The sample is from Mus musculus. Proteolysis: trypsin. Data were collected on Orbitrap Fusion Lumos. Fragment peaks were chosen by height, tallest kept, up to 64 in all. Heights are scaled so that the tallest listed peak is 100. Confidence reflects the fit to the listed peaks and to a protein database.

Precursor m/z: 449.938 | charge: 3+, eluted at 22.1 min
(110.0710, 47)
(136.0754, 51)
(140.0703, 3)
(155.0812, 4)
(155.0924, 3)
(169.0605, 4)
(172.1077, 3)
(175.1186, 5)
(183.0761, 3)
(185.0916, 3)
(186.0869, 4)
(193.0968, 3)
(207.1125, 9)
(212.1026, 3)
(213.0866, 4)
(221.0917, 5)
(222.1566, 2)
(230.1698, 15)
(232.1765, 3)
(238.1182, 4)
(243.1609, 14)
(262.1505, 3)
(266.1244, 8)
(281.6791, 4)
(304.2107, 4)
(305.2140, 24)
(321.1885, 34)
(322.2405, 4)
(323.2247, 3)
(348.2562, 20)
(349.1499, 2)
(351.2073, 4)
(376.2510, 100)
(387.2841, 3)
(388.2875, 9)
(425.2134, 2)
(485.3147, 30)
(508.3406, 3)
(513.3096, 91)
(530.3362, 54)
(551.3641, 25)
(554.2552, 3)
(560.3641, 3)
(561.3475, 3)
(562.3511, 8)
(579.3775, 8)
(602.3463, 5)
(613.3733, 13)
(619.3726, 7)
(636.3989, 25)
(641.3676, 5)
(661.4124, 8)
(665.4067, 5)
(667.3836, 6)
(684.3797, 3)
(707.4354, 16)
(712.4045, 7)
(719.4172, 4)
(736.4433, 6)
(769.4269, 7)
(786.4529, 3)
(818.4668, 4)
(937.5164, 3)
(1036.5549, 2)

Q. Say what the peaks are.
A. y2 +QK[TMTpro] 579.3775, y3 +G 636.3989, y4 +A 707.4354, b1 +[TMTpro]-A 376.2510, b2 +H 513.3096, b3 +Q 641.3676, b3 2+ 321.1885, b4 +A 712.4045, b5 +G 769.4269, y2-NH3 562.3511, y2-NH3 2+ 281.6791, y3-NH3 619.3726, y5-NH3 818.4668, a1 348.2562, a2 485.3147, a3 613.3733, int GQ 186.0869, int HQ 266.1244, Imm-H 110.0710, tag ion 305.2140

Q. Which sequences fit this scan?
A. {"[TMTpro]-AHQAGQK[TMTpro]": "confident"}

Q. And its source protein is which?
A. Coiled-coil and C2 domain-containing protein 1B (Cc2d1b, Q8BRN9), residues 425 to 431.

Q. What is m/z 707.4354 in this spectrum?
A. The peak at m/z 707.4354 is y4: the last 4 residues (AGQK), charge 1+.

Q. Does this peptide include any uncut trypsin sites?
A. It has none.